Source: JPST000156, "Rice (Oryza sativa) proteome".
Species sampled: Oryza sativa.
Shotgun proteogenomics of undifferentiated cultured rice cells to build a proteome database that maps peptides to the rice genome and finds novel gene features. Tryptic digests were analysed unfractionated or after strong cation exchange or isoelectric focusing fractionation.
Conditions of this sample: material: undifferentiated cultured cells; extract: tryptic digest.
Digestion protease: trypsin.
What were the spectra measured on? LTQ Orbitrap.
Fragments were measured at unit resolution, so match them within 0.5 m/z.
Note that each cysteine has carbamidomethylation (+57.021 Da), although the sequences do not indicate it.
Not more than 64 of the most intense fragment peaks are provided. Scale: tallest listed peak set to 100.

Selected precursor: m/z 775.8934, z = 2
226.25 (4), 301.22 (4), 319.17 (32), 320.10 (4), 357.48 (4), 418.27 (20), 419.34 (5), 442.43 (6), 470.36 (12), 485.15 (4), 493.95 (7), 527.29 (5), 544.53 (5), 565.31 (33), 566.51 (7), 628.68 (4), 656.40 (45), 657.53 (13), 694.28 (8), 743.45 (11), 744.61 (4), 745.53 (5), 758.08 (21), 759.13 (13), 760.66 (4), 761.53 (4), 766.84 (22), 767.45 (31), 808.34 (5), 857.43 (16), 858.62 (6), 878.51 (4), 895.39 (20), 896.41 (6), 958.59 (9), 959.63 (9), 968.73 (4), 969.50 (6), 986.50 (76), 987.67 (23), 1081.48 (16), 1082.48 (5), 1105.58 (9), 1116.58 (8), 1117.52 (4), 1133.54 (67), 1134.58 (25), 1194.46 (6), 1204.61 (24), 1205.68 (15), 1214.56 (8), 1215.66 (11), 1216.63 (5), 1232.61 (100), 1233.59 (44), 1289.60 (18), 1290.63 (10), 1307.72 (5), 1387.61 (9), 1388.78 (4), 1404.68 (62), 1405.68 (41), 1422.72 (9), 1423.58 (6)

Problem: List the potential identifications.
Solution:
* RSLLGESNEFVGDK (prob. 99%)

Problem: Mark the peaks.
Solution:
- 226.25: b2-H2O
- 301.22: y3-H2O
- 319.17: y3
- 418.27: y4
- 419.34: y4 iso1
- 442.43: a4
- 470.36: b4
- 527.29: b5
- 565.31: y5
- 566.51: y5 iso1
- 656.40: b6
- 657.53: b6 iso1
- 694.28: y6
- 743.45: b7
- 744.61: b7 iso1
- 766.84: precursor-H2O^2
- 808.34: y7
- 857.43: b8
- 858.62: b8 iso1
- 878.51: y8-NH3
- 895.39: y8
- 896.41: y8 iso1
- 969.50: b9-NH3
- 986.50: b9
- 987.67: b9 iso1
- 1081.48: y10
- 1082.48: y10 iso1
- 1105.58: a10
- 1116.58: b10-NH3
- 1117.52: b10-NH3 iso1
- 1133.54: b10
- 1134.58: b10 iso1
- 1194.46: y11
- 1204.61: a11
- 1214.56: b11-H2O
- 1215.66: b11-NH3
- 1216.63: b11-NH3 iso1
- 1232.61: b11
- 1233.59: b11 iso1
- 1289.60: b12 or y12-H2O
- 1307.72: y12
- 1387.61: b13-NH3
- 1388.78: b13-NH3 iso1
- 1404.68: b13
- 1405.68: b13 iso1

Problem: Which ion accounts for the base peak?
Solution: Ion: b11. m/z: 1232.61. Corresponds to the first 11 residues (RSLLGESNEFV), charge 1+.

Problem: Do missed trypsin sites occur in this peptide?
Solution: 1, located after R1.

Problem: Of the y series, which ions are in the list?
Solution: y3, y4, y5, y6, y7, y8, y10, y11 and y12.